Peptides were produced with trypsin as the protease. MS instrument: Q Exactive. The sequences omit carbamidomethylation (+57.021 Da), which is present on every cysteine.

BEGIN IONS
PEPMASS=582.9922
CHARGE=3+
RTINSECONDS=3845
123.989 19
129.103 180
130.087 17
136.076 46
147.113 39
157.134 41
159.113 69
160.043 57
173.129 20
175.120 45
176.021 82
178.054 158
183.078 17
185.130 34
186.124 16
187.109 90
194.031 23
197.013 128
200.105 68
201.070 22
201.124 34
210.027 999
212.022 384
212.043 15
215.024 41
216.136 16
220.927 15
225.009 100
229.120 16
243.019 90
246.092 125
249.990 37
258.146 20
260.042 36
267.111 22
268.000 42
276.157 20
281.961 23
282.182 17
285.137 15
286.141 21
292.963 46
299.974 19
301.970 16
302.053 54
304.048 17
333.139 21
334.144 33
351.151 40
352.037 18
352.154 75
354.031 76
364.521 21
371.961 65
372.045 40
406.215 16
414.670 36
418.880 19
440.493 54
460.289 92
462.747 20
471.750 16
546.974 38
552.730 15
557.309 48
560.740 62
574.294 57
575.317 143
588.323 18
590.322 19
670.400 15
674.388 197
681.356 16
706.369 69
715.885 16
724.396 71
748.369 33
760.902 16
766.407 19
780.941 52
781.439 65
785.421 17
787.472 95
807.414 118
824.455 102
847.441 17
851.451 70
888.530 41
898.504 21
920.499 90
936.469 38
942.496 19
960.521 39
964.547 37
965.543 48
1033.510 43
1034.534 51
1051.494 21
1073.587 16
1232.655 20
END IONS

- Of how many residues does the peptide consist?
  17 residues long.

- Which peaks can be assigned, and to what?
  147.113 (y1 +K), 460.289 (y5), 575.317 (y6 +D), 674.388 (y7 +V), 787.472 (y8 +I), 1232.655 (y12), 724.396 (y14++ +SK), 780.941 (y15++ +I), 824.455 (y16++ +S), 187.109 (b2 +VS), 1073.587 (b10), 129.103 (y1-H2O), 130.087 (y1-NH3), 557.309 (y6-H2O), 715.885 (y14-NH3++), 282.182 (b3-H2O), 942.496 (b9-H2O), 471.750 (b9-H2O++), 159.113 (a2), 781.439 (y15++ isotope)

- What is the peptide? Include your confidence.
  1. VSISKENTTIVDGAGKK (0.99)

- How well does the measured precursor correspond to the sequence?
  Taking 582.9914 as the calculated m/z, the error equals +1.4 ppm.

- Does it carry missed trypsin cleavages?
  The peptide has 2, after K5 and K16.